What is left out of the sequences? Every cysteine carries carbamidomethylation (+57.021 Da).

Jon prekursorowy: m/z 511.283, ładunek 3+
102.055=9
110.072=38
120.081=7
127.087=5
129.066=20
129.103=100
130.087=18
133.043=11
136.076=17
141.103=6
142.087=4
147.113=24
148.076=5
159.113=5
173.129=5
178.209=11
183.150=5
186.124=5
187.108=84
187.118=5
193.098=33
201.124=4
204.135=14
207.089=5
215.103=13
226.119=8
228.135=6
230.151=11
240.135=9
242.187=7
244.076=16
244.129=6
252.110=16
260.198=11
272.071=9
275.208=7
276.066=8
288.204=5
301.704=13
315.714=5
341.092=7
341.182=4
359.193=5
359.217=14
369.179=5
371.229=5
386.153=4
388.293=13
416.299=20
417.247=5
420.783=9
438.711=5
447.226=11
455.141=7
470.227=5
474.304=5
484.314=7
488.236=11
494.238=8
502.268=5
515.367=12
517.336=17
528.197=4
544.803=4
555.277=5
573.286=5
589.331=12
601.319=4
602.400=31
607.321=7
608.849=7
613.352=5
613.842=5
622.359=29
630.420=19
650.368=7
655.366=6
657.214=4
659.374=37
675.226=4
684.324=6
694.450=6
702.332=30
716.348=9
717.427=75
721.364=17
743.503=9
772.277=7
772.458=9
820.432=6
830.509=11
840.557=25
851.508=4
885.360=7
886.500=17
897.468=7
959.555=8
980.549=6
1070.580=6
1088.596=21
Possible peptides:
1) DVTKEEIN[+0.9840]SVLRK (confidence 0.99)
Modified residues: deamidation on N8 | Elemental formula: C65H114N18O24 | Calculated monoisotopic mass: 1530.8253 Da | Measured neutral mass: 1530.827 Da | Order taken from the database: D1-V2, L11-R12
Fragment matches: 147.113 -> y1, 416.299 -> y3, 515.367 -> y4, 602.400 -> y5, 301.704 -> y5++, 717.427 -> y6, 359.217 -> y6++, 830.509 -> y7, 959.555 -> y8, 1088.596 -> y9, 544.803 -> y9++, 608.849 -> y10++, 659.374 -> y11++, 215.103 -> b2, 573.286 -> b5, 702.332 -> b6, 129.103 -> y1-H2O, 130.087 -> y1-NH3, 1070.580 -> y9-H2O, 650.368 -> y11-H2O++, 555.277 -> b5-H2O, 684.324 -> b6-H2O, 187.108 -> a2, 341.182 -> internal TKE-H2O, 359.193 -> internal TKE, 488.236 -> internal TKEE, 102.055 -> immonium E

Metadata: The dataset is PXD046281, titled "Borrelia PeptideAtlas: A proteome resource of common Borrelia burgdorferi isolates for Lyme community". Sampled organism(s): Borreliella burgdorferi. Sample conditions: run type: fraction series; strain: B31-5A4; extract: total proteome, high pH reversed-phase fractionation; fraction: fraction 2.